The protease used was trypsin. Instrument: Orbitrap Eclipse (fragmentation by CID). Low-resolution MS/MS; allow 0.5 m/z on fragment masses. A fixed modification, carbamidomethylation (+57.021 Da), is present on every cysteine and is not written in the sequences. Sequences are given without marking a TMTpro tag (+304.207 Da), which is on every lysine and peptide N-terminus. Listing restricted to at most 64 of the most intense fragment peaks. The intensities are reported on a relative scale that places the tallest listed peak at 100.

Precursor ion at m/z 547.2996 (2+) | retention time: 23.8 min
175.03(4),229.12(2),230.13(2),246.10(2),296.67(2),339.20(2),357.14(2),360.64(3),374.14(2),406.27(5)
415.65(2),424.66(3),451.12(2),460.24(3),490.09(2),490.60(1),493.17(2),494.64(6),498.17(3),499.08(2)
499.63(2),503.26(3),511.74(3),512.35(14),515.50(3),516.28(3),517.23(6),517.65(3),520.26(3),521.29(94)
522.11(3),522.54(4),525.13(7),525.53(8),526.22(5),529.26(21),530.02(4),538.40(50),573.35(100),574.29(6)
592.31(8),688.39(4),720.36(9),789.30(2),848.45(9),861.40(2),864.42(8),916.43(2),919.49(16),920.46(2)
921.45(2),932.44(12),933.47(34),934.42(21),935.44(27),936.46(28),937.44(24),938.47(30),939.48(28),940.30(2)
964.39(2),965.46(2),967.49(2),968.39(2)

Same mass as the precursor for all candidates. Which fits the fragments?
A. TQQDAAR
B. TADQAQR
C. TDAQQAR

C, peptide TDAQQAR.

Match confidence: 99%
Matched peaks: 175.03: y1 | 406.27: b1 | 503.26: b2-H2O | 521.29: b2 | 522.11: b2 isotope | 538.40: precursor-H2O++ | 573.35: y5 | 592.31: b3 | 688.39: y6 | 720.36: b4 | 848.45: b5 | 919.49: b6 | 920.46: b6 isotope